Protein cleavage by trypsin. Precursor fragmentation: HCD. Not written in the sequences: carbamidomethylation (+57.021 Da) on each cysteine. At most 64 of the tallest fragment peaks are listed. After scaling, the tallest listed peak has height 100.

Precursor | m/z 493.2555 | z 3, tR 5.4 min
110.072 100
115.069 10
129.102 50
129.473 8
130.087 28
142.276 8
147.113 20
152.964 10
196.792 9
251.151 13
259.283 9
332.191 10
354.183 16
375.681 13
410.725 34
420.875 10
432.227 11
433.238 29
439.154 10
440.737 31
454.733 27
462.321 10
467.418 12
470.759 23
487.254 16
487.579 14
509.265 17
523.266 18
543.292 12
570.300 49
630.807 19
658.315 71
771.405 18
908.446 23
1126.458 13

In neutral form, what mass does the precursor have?
From (m/z − 1.00728) × 3 we get 1476.745 Da.

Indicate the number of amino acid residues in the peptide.
The peptide is 12 residues long.

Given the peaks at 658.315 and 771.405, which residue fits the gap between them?
The match is leucine or isoleucine (L/I): gap 113.090, residue mass 113.084.

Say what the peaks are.
- imm(H), 110.072
- b5, 658.315
- y1-18, 129.102
- y5, 570.300
- y7(2+), 410.725
- y4, 433.238
- y1-17, 130.087
- b7(2+), 454.733
- y1, 147.113
- b10(2+), 630.807
- b6, 771.405
- b8(2+), 523.266
- p-18(3+), 487.254
- y6(2+), 354.183
- p-17(3+), 487.579
- int LH, 251.151
- b4, 543.292
- y3, 332.191

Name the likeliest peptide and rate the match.
RKEEDLHHTNAK
Conf.: confident, 99%

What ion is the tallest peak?
The ion imm(H) accounts for m/z 110.072: the immonium ion of histidine.

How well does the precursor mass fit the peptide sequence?
The m/z should be 493.2551 in theory, so the error is +0.9 ppm.

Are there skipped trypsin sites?
The sequence shows 2: after R1 and K2.